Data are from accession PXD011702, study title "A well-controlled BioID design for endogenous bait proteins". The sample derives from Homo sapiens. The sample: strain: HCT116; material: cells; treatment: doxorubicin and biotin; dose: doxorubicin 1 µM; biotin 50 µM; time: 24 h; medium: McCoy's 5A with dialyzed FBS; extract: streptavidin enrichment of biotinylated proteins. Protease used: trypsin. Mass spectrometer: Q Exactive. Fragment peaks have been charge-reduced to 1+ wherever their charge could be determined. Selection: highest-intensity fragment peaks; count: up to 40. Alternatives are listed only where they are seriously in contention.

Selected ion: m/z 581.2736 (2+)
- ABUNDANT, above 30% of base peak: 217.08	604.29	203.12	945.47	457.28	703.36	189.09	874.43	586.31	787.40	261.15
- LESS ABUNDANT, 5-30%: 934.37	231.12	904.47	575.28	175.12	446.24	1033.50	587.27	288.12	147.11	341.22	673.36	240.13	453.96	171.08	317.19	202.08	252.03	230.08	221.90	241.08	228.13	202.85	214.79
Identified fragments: [(147.11, "y1"), (261.15, "y2"), (457.28, "y4"), (586.31, "y5"), (673.36, "y6"), (787.40, "y7"), (874.43, "y8"), (945.47, "y9"), (217.08, "b2"), (288.12, "b3"), (189.09, "a2"), (202.08, "SN internal")]
Proposed sequence: SEASNSEPVNK
How sure: near certain
Formula: C46H76N14O21
Monoisotopic mass: 1160.5309 Da
Precursor error: +1.5 ppm
Matched intensity: 52%
Backbone bonds with an ion: 8 of 10
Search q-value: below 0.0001
Taxon: Homo sapiens
Observed mass: 1160.533 Da
Cleavage: one end was not made by the enzyme
Order taken from the database: S1-E2, P8-V9